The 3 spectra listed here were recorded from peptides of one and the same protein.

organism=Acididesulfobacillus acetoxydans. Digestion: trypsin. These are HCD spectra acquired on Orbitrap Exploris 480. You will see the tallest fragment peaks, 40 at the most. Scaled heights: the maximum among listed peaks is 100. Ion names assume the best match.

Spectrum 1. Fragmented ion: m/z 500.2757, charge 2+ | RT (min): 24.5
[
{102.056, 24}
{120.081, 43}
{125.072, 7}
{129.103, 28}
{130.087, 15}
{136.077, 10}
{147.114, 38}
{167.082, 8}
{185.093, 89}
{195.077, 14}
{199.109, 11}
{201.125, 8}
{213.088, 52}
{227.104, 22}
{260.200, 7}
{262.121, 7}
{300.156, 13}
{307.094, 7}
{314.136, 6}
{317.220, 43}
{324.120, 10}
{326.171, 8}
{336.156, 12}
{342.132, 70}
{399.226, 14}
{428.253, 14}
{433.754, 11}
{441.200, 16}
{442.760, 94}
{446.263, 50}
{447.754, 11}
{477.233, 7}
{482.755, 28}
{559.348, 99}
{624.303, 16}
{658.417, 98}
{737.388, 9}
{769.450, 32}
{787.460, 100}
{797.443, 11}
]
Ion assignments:
* 102.056 = E immonium
* 129.103 = y1-H2O
* 130.087 = y1-NH3
* 147.114 = y1
* 185.093 = a2
* 195.077 = b2-H2O
* 199.109 = int. PE-CO
* 213.088 = b2
* 227.104 = int. PE
* 260.200 = y2
* 300.156 = int. IEG
* 314.136 = a3
* 317.220 = y3
* 324.120 = b3-H2O
* 326.171 = int. PEV
* 342.132 = b3
* 399.226 = int. VIEG
* 428.253 = y4-H2O
* 433.754 = y8-H2O++
* 441.200 = b4
* 442.760 = y8++
* 446.263 = y4
* 559.348 = y5
* 658.417 = y6
* 769.450 = y7-H2O
* 787.460 = y7
Peptide call: DPEVIEGLK
Probability correct: 0.99

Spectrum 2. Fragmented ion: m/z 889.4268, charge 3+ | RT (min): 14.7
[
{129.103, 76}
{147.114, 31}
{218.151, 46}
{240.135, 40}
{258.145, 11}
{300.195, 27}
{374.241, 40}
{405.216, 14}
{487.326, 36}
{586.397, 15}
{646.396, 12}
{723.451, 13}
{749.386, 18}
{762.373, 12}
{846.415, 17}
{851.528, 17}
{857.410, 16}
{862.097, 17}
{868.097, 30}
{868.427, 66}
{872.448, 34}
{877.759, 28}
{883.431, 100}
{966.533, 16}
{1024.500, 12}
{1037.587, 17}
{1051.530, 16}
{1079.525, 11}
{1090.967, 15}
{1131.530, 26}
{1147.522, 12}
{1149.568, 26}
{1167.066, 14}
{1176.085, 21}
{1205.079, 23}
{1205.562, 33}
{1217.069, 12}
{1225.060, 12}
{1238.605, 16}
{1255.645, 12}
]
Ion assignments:
* 129.103 = y1-H2O
* 147.114 = y1
* 218.151 = y2
* 240.135 = b2-H2O
* 258.145 = b2
* 300.195 = y3-NH3
* 374.241 = y4
* 405.216 = b3
* 487.326 = y5
* 586.397 = y6
* 723.451 = y7
* 749.386 = b6
* 846.415 = b7-NH3
* 868.097 = prec-CH4SO+++
* 868.427 = prec-CH4SO+++ isotope
* 883.431 = prec-H2O+++
* 966.533 = y9
* 1037.587 = y10
* 1131.530 = y20++
* 1205.079 = y21++
* 1225.060 = b21++
* 1238.605 = y11-NH3
* 1255.645 = y11
Peptide call: EKFSEKNESGM(ox)QW(diox)ADQHVIGVAK
Probability correct: 0.90

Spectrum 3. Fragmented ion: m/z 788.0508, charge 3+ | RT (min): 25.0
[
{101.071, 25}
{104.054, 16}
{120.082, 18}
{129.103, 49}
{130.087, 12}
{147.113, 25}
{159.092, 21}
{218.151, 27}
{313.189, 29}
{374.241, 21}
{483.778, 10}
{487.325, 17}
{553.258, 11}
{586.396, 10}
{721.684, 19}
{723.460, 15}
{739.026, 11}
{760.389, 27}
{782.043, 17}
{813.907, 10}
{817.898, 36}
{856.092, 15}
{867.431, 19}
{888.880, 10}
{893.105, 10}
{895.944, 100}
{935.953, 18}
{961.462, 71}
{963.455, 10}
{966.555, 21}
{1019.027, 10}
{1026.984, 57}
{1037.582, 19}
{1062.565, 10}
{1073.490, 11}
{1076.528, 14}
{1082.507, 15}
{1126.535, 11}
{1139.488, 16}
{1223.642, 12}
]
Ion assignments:
* 101.071 = Q immonium
* 104.054 = M immonium
* 120.082 = F immonium
* 129.103 = y1-H2O
* 130.087 = y1-NH3
* 147.113 = y1
* 159.092 = W immonium
* 218.151 = y2
* 374.241 = y4
* 483.778 = y9++
* 487.325 = y5
* 586.396 = y6
* 723.460 = y7
* 739.026 = y20+++
* 782.043 = prec-H2O+++
* 813.907 = y15++
* 888.880 = b15++
* 935.953 = y17++
* 966.555 = y9
* 1037.582 = y10
* 1139.488 = b10
* 1223.642 = y11
Peptide call: FSEKN(deam)ESGMQWADQHVIGVAK
Probability correct: 0.85
Other contenders: FSEKNESGMQ(deam)WADQHVIGVAK (0.05)

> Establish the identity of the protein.
Ferritin- like diiron domain protein (DEACI_0288, A0A8S0WDX7).

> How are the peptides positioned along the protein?
EKFSEKNESGMQWADQHVIGVAK (30-52), FSEKNESGMQWADQHVIGVAK (32-52), DPEVIEGLK (55-63).

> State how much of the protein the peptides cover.
18% of the protein: 32 of 180 residues.